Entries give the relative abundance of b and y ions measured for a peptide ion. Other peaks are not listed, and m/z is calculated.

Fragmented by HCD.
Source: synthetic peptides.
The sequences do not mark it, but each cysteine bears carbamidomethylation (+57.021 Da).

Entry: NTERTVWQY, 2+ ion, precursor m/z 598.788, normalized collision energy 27
(182.081; 43) [y1+]
(216.098; 10) [b2+]
(301.648; 2) [b5++]
(310.140; 17) [y2+]
(345.140; 8) [b3+]
(351.182; 3) [b6++]
(444.222; 19) [b7++]
(496.219; 8) [y3+]
(501.242; 7) [b4+]
(508.251; 17) [b8++]
(602.289; 12) [b5+]
(701.358; 100) [b6+]
(852.436; 7) [y6+]
(887.437; 91) [b7+]
(981.479; 18) [y7+]
(1015.496; 40) [b8+]
(1082.526; 2) [y8+]

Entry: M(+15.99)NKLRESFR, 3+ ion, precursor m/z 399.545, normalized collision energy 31
(175.119; 13) [y1+]
(262.086; 2) [b2+]
(322.187; 6) [y2+]
(347.685; 23) [y5++]
(404.227; 100) [y6++]
(409.219; 21) [y3+]
(468.275; 72) [y7++]
(525.296; 58) [y8++]
(538.262; 12) [y4+]

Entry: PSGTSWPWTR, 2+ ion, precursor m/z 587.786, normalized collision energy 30
(175.119; 9) [y1+]
(185.092; 34) [b2+]
(242.114; 11) [b3+]
(276.167; 5) [y2+]
(343.161; 13) [b4+]
(430.193; 7) [b5+]
(462.246; 5) [y3+]
(559.299; 94) [y4+]
(616.273; 6) [b6+]
(745.378; 33) [y5+]
(832.410; 45) [y6+]
(933.458; 15) [y7+]
(990.479; 79) [y8+]
(1077.511; 100) [y9+]

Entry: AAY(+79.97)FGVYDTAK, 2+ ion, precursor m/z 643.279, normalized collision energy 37
(143.081; 35) [b2+]
(147.113; 26) [y1+]
(218.150; 22) [y2+]
(319.198; 52) [y3+]
(386.111; 100) [b3+]
(434.225; 35) [y4+]
(533.180; 2) [b4+]
(590.201; 8) [b5+]
(597.288; 64) [y5+]
(689.269; 4) [b6+]
(696.356; 16) [y6+]
(753.378; 78) [y7+]
(900.446; 61) [y8+]
(1143.476; 20) [y9+]
(1214.513; 2) [y10+]

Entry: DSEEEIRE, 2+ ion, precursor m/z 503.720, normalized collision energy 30
(148.060; 6) [y1+]
(203.066; 31) [b2+]
(304.162; 45) [y2+]
(332.109; 8) [b3+]
(402.690; 2) [y6++]
(417.246; 48) [y3+]
(446.206; 3) [y7++]
(461.151; 5) [b4+]
(546.288; 59) [y4+]
(590.194; 4) [b5+]
(675.331; 100) [y5+]
(804.373; 63) [y6+]
(859.379; 3) [b7+]
(891.405; 2) [y7+]

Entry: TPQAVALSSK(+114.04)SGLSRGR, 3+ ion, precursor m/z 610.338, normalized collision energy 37
(175.119; 11) [y1+]
(199.108; 10) [b2+]
(232.140; 6) [y2+]
(327.166; 6) [b3+]
(398.203; 12) [b4+]
(531.294; 9) [y9++]
(574.810; 20) [y10++]
(631.352; 30) [y11++]
(645.379; 3) [y6+]
(666.871; 70) [y12++]
(716.405; 67) [y13++]
(751.924; 100) [y14++]
(815.953; 56) [y15++]
(864.479; 7) [y16++]

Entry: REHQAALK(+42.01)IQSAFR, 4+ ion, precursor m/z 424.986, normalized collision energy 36
(175.119; 26) [y1+]
(212.109; 3) [b3++]
(276.138; 51) [b4++]
(286.151; 4) [b2+]
(311.656; 96) [b5++]
(322.187; 14) [y2+]
(347.175; 100) [b6++]
(393.224; 17) [y3+]
(403.717; 16) [b7++]
(423.210; 17) [b3+]
(480.257; 57) [y4+]
(488.770; 5) [b8++]
(551.268; 5) [b4+]
(608.315; 26) [y5+]
(622.306; 9) [b5+]
(693.343; 40) [b6+]
(721.399; 6) [y6+]
(806.427; 22) [b7+]
(976.532; 5) [b8+]

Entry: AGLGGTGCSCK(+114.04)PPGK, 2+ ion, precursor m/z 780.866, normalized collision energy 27
(147.113; 3) [y1+]
(299.171; 3) [b4+]
(301.187; 16) [y3+]
(398.240; 100) [y4+]
(457.241; 4) [b6+]
(603.274; 7) [y10++]
(631.784; 7) [y11++]
(640.378; 9) [y5+]
(660.295; 21) [y12++]
(707.814; 4) [b14++]
(716.837; 12) [y13++]
(745.348; 10) [y14++]
(800.408; 7) [y6+]
(887.440; 11) [y7+]
(1047.471; 8) [y8+]
(1104.492; 24) [y9+]
(1163.493; 45) [b11+]
(1205.540; 9) [y10+]
(1260.546; 5) [b12+]
(1262.562; 8) [y11+]
(1319.583; 8) [y12+]

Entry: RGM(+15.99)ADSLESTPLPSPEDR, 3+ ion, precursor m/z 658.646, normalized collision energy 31
(175.119; 9) [y1+]
(258.624; 2) [y4++]
(290.146; 5) [y2+]
(317.634; 5) [b6++]
(350.667; 22) [y6++]
(374.176; 4) [b7++]
(407.209; 1) [y7++]
(438.698; 9) [b8++]
(455.735; 6) [y8++]
(506.259; 3) [y9++]
(516.241; 15) [y4+]
(547.229; 5) [b5+]
(603.273; 6) [y5+]
(634.261; 19) [b6+]
(700.326; 100) [y6+]
(747.345; 25) [b7+]
(813.410; 8) [y7+]
(876.388; 19) [b8+]
(910.463; 78) [y8+]
(963.420; 6) [b9+]
(1011.511; 2) [y9+]
(1064.468; 15) [b10+]
(1098.543; 3) [y10+]
(1274.604; 1) [b12+]

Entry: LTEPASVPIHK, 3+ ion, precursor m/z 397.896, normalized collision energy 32
(147.113; 14) [y1+]
(215.139; 12) [b2+]
(247.658; 18) [y4++]
(284.172; 77) [y2+]
(344.182; 5) [b3+]
(376.227; 1) [y7++]
(397.256; 13) [y3+]
(424.753; 24) [y8++]
(441.234; 3) [b4+]
(494.309; 100) [y4+]
(512.271; 5) [b5+]
(593.377; 8) [y5+]
(599.304; 4) [b6+]
(680.409; 20) [y6+]
(698.372; 9) [b7+]
(751.446; 16) [y7+]
(848.499; 14) [y8+]

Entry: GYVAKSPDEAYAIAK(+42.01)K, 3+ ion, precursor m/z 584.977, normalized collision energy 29
(147.113; 13) [y1+]
(221.092; 45) [b2+]
(251.173; 2) [y4++]
(286.692; 2) [y5++]
(317.218; 30) [y2+]
(320.160; 19) [b3+]
(368.224; 15) [y6++]
(388.255; 56) [y3+]
(391.198; 6) [b4+]
(474.227; 7) [b9++]
(501.340; 71) [y4+]
(509.746; 8) [b10++]
(519.293; 3) [b5+]
(572.377; 100) [y5+]
(574.303; 6) [y10++]
(591.277; 5) [b11++]
(606.325; 7) [b6+]
(617.819; 9) [y11++]
(626.796; 1) [b12++]
(681.867; 21) [y12++]
(717.385; 42) [y13++]
(735.440; 54) [y6+]
(766.920; 39) [y14++]
(806.477; 13) [y7+]
(818.404; 5) [b8+]
(935.520; 5) [y8+]
(947.447; 25) [b9+]
(1018.484; 59) [b10+]
(1147.599; 26) [y10+]
(1181.547; 3) [b11+]
(1234.631; 17) [y11+]
(1252.584; 5) [b12+]